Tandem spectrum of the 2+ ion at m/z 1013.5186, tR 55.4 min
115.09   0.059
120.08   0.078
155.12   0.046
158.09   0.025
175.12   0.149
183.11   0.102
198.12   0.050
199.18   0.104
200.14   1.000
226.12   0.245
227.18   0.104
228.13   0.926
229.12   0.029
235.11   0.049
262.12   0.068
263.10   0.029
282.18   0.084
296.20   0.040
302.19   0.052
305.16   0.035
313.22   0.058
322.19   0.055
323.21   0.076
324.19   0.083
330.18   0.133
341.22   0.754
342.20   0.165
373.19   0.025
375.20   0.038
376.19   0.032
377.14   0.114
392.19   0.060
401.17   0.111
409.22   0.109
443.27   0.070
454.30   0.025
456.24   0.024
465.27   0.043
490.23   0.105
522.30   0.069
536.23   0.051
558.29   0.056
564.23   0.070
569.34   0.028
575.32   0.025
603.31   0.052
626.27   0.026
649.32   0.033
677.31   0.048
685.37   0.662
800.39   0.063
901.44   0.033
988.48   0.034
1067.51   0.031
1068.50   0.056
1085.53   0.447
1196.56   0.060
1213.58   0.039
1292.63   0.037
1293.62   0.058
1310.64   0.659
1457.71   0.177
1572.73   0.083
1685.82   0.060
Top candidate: NLILDFPQPSTDYLSFR 99%
Modified residues: none | Molecular formula: C94H140N22O28 | Precursor mass error: +0.9 ppm | Intensity explained: 86%
Marked peaks:
115.09   0.059 none
120.08   0.078 imm. F
155.12   0.046 none
158.09   0.025 y1-NH3
175.12   0.149 y1
183.11   0.102 none
198.12   0.050 int PQ-CO
199.18   0.104 int LI-CO
200.14   1.000 a2
226.12   0.245 int PQ
227.18   0.104 int LI
228.13   0.926 b2
229.12   0.029 int LD
235.11   0.049 int SF
262.12   0.068 none
263.10   0.029 int DF
282.18   0.084 none
296.20   0.040 none
302.19   0.052 none
305.16   0.035 y2-NH3
313.22   0.058 a3
322.19   0.055 y2
323.21   0.076 b3-H2O
324.19   0.083 b3-NH3
330.18   0.133 none
341.22   0.754 b3
342.20   0.165 int ILD
373.19   0.025 int FPQ
375.20   0.038 none
376.19   0.032 int LDF
377.14   0.114 none
392.19   0.060 y3-NH3
401.17   0.111 int PSTD
409.22   0.109 y3
443.27   0.070 none
454.30   0.025 b4
456.24   0.024 none
465.27   0.043 none
490.23   0.105 none
522.30   0.069 y4
536.23   0.051 none
558.29   0.056 none
564.23   0.070 int PSTDY
569.34   0.028 b5
575.32   0.025 none
603.31   0.052 none
626.27   0.026 int PQPSTD
649.32   0.033 none
677.31   0.048 int PSTDYL
685.37   0.662 y5
800.39   0.063 y6
901.44   0.033 y7
988.48   0.034 y8
1067.51   0.031 y9-H2O
1068.50   0.056 y9-NH3
1085.53   0.447 y9
1196.56   0.060 y10-NH3
1213.58   0.039 y10
1292.63   0.037 y11-H2O
1293.62   0.058 y11-NH3
1310.64   0.659 y11
1457.71   0.177 y12
1572.73   0.083 y13
1685.82   0.060 y14

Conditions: The sample: run type: standard. How were the ions fragmented? By HCD. The peptides are synthetic standards.